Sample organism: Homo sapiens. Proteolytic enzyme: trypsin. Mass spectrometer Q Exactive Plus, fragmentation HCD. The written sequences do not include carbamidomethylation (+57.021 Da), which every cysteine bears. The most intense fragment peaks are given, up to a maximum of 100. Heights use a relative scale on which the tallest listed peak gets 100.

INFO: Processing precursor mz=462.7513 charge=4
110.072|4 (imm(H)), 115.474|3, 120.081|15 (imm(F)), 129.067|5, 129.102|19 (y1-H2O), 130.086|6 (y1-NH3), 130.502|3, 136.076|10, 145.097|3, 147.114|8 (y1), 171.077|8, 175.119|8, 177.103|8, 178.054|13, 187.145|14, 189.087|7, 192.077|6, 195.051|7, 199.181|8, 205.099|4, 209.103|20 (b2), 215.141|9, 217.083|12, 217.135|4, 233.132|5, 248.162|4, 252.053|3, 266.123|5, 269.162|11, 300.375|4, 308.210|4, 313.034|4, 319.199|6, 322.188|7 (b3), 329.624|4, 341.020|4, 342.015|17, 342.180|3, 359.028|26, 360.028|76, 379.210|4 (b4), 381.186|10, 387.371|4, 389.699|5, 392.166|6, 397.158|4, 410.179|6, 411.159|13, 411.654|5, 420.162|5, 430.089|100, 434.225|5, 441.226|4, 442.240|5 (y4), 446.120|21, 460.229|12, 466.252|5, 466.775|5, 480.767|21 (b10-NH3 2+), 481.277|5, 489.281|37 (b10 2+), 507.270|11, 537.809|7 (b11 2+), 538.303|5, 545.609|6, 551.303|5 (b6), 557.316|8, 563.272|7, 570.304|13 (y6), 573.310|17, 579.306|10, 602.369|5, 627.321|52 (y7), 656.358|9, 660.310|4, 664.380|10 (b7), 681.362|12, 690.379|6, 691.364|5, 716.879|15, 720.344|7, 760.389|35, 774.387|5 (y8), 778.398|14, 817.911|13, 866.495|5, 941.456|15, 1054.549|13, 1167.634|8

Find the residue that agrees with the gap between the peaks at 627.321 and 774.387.
The step is 147.066; phenylalanine (F) has residue mass 147.068 and matches it.

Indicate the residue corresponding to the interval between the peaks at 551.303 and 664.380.
Here the gap is 113.077, a match for leucine or isoleucine (L/I) with its residue mass of 113.084.

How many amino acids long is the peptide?
Length: 19 residues.

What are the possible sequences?
AHLGTALKANPFGGASHAK
Assignment confidence: 0.99

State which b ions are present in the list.
b2, b3, b4, b6, b7, b10 and b11.

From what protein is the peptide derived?
Small ribosomal subunit protein uS12 (RPS23, P62266), residues 30 to 48.

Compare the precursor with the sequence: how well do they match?
By calculation the m/z is 462.7523, which means an error of -2.2 ppm.

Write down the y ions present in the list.
y1, y4, y6, y7 and y8.